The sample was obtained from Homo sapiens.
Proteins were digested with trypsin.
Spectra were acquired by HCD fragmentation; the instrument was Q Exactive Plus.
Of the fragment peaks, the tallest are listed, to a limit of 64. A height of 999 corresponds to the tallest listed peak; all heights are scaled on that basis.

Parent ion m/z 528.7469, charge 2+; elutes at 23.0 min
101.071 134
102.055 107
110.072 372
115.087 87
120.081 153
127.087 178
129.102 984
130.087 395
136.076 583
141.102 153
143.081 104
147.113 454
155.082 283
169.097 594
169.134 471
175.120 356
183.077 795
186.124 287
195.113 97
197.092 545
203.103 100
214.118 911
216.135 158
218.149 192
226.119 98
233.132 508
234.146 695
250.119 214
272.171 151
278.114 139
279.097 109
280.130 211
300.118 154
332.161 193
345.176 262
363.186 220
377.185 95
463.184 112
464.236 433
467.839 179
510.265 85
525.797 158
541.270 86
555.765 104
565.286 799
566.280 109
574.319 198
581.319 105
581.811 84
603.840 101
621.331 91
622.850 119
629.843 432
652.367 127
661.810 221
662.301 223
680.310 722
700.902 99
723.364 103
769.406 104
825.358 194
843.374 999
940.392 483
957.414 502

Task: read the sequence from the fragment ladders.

With a charge of 2+, the precursor at m/z 528.7469 amounts to 1055.479 Da as a neutral molecule.

y ions, from the C-terminus, starting at water plus a proton (19.018):
y1 147.113: +128.095 = K
y2 234.146: +87.033 = S
y3 363.186: +129.040 = E
y4 464.236: +101.050 = T
y5 565.286: +101.050 = T
y6 680.310: +115.024 = D
y7 843.374: +163.064 = Y
y8 957.414: +114.040 = N
Whole peptide (MH+) minus the last y ion: 99.07 = V

The b-ion series, read from the N-terminus, with a start of 1.007 (one proton):
b2 214.118: +213.111 = a mass that would fit G + R, or N + V
b3 377.185: +163.067 = Y

Match = VNYDTTESK, mass (calc.) = 1055.477 Da.

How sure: high, 99%
Assigned peaks: 102.055 = imm(E); 129.102 = y1-H2O; 130.087 = y1-NH3; 136.076 = imm(Y); 147.113 = y1; 186.124 = a2; 197.092 = b2-NH3; 203.103 = int TT; 214.118 = b2; 216.135 = y2-H2O; 234.146 = y2; 250.119 = int NY-CO; 278.114 = int NY; 279.097 = int YD; 345.176 = y3-H2O; 363.186 = y3; 377.185 = b3; 464.236 = y4; 565.286 = y5; 662.301 = y6-H2O; 680.310 = y6; 825.358 = y7-H2O; 843.374 = y7; 940.392 = y8-NH3; 957.414 = y8